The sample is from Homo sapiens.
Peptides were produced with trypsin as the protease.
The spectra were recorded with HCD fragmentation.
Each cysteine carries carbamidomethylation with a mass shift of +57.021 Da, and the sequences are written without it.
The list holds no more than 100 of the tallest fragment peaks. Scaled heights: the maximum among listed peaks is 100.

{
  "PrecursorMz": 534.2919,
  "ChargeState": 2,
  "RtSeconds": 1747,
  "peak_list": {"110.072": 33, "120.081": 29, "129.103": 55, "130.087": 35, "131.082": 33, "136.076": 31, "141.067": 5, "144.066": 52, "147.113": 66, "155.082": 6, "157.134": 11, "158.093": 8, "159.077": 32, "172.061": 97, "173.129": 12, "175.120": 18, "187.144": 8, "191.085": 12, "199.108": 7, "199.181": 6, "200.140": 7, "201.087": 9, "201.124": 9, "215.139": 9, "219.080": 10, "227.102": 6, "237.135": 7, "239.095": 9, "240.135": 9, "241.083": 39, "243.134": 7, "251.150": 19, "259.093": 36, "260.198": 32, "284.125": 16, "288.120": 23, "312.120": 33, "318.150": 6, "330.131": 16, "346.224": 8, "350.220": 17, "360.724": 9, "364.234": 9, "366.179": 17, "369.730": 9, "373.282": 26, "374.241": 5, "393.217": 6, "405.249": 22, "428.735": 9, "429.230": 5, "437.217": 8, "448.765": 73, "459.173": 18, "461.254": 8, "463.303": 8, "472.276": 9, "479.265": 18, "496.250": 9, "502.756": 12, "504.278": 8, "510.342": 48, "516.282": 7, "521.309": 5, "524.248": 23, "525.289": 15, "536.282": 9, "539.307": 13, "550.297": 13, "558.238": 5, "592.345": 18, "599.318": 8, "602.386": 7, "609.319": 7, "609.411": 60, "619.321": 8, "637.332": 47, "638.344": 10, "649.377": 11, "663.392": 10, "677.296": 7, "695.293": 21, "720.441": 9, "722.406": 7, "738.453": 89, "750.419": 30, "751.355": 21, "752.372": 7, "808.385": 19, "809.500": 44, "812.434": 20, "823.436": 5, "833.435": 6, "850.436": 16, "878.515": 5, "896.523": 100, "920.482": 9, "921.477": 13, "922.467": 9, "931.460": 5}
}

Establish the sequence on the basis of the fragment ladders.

At charge 2+, a precursor m/z of 534.2919 gives a neutral mass of 1066.569 Da.

The y ions, taken from the C-terminus, build up from water plus a proton (19.018):
y1 147.113: +128.095 = K
y2 260.198: +113.085 = L/I
y3 373.282: +113.084 = L/I
y4 510.342: +137.060 = H
y5 609.411: +99.069 = V
y6 738.453: +129.042 = E
y8 896.523: +158.070 = a gap that could be A + S, or G + T
Delta (MH+ - last y): 171.05 = a gap that could be G + N

The b series goes from the N-terminus, and its starting value is a proton (1.007):
b ion 172.061: +171.054 = a gap that could be G + N
b ion 259.093: +87.032 = S
b ion 330.131: +71.038 = A
b ion 459.173: +129.042 = E
b ion 558.238: +99.065 = V
b ion 808.385: +250.147 = a gap that could be H + L/I
b ion 921.477: +113.092 = L/I
From the last b ion to the whole peptide (MH+, less water): 128.09 = K

Putting the steps together: [171.054 Da]SAEVHLLK. This is not a full sequence. Leu and Ile weigh the same, so both are written L.

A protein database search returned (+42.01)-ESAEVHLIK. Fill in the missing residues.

171.054: (+42.01)-E, 171.053 by calculation
Its calculated mass is 1066.566 Da, and the precursor gives 1066.569.

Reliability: 0.99
Ion assignments: 110.072 [immonium H], 129.103 [y1-H2O], 130.087 [y1-NH3], 131.082 [SA-CO internal], 141.067 [SA-H2O internal], 144.066 [a1], 147.113 [y1], 159.077 [SA internal], 172.061 [b1], 201.087 [AE internal], 237.135 [VH internal], 241.083 [b2-H2O], 251.150 [HL internal], 259.093 [b2], 260.198 [y2], 288.120 [SAE internal], 312.120 [b3-H2O], 330.131 [b3], 350.220 [VHL internal], 360.724 [y6-H2O(2+)], 364.234 [HLI internal], 366.179 [EVH internal], 369.730 [y6(2+)], 373.282 [y3], 405.249 [y7(2+)], 437.217 [AEVH internal], 448.765 [y8(2+)], 459.173 [b4], 463.303 [VHLI internal], 479.265 [EVHL internal], 510.342 [y4], 525.289 [parent-H2O(2+)], 558.238 [b5], 609.411 [y5], 677.296 [b6-H2O], 720.441 [y6-H2O], 738.453 [y6], 808.385 [b7], 878.515 [y8-H2O], 896.523 [y8], 921.477 [b8]